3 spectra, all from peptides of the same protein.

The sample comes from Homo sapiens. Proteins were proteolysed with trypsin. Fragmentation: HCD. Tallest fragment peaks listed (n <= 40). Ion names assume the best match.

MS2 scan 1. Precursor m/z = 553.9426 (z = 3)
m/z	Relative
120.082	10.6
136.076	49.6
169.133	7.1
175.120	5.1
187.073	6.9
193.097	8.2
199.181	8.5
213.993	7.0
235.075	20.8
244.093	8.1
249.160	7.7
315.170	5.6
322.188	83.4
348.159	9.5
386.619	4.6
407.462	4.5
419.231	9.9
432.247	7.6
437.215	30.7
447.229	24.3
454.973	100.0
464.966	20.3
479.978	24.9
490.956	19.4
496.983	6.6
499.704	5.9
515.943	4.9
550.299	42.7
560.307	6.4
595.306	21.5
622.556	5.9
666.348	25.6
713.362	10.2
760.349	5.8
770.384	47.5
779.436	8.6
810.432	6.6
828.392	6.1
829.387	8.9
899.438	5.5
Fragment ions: y1 = 175.120, y2 = 322.188, y3 = 437.215, y4 = 550.299, y5 = 713.362, y6 = 770.384, b2 = 235.075, b3 = 348.159, b4 = 447.229, b5 = 560.307, a4 = 419.231, internal GE = 187.073, internal GGE = 244.093, Imm-F = 120.082, Imm-Y = 136.076
Interpretation: SM[+15.9949]LVISGGEGYIDFR
Conf.: very strong, 99%
Competing matches: nothing close

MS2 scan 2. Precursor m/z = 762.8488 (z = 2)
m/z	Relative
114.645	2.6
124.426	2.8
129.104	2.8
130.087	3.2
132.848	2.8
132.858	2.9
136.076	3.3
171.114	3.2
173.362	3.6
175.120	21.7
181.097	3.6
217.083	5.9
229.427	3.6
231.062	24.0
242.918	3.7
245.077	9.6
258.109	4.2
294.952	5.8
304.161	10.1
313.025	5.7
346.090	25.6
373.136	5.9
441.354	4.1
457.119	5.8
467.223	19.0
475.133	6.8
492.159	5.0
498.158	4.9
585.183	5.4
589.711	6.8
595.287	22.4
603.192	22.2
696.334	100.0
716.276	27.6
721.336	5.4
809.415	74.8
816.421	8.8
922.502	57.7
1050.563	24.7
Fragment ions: y1 = 175.120, y2 = 304.161, y3 = 467.223, y4 = 595.287, y5 = 696.334, y6 = 809.415, y7 = 922.502, y8 = 1050.563, b2 = 231.062, b3 = 346.090, b4 = 475.133, b5 = 603.192, b6 = 716.276, b4-H2O = 457.119, b5-H2O = 585.183, internal N[+0.9840]E-CO = 217.083, internal N[+0.9840]E = 245.077, internal EQ = 258.109, internal N[+0.9840]EQ = 373.136, Imm-Y = 136.076
Interpretation: DDN[+0.9840]EQLITQYER
Conf.: very strong, 99%
Competing matches: nothing close

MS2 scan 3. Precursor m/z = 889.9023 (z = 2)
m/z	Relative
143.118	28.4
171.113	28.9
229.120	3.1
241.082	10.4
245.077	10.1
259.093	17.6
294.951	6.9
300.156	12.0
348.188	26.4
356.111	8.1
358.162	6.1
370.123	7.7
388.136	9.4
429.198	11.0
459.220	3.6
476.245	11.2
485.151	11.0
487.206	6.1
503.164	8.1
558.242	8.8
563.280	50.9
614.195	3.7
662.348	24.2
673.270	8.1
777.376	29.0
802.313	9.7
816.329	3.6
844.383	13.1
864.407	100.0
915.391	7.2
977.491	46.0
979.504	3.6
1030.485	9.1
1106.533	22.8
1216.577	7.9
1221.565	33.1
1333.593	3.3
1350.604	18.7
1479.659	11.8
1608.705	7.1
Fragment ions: y4 = 348.188, y5 = 476.245, y6 = 563.280, y7 = 662.348, y8 = 777.376, y9 = 864.407, y10 = 977.491, y11 = 1106.533, y12 = 1221.565, y13 = 1350.604, y14 = 1479.659, y15 = 1608.705, b2 = 171.113, b3 = 300.156, b4 = 429.198, b5 = 558.242, b6 = 673.270, b7 = 802.313, b8 = 915.391, y5-NH3 = 459.220, a2 = 143.118, internal VE = 229.120, internal EQ[+0.9840]-H2O = 241.082, internal ED = 245.077, internal EQ[+0.9840] = 259.093, internal VEQ[+0.9840] = 358.162, internal EQ[+0.9840]E-H2O = 370.123, internal EQ[+0.9840]E = 388.136, internal VEQ[+0.9840]E = 487.206, internal EQ[+0.9840]ED = 503.164
Interpretation: AVEQ[+0.9840]EDELSDVSQGGSK
Conf.: very strong, 99%
Competing matches: nothing close

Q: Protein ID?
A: C-Jun-amino-terminal kinase-interacting protein 4 (SPAG9, O60271).

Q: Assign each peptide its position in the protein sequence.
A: DDNEQLITQYER (80-91), AVEQEDELSDVSQGGSK (257-273), SMLVISGGEGYIDFR (1268-1282).

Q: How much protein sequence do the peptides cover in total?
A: Coverage = 44/1321 residues = 3%.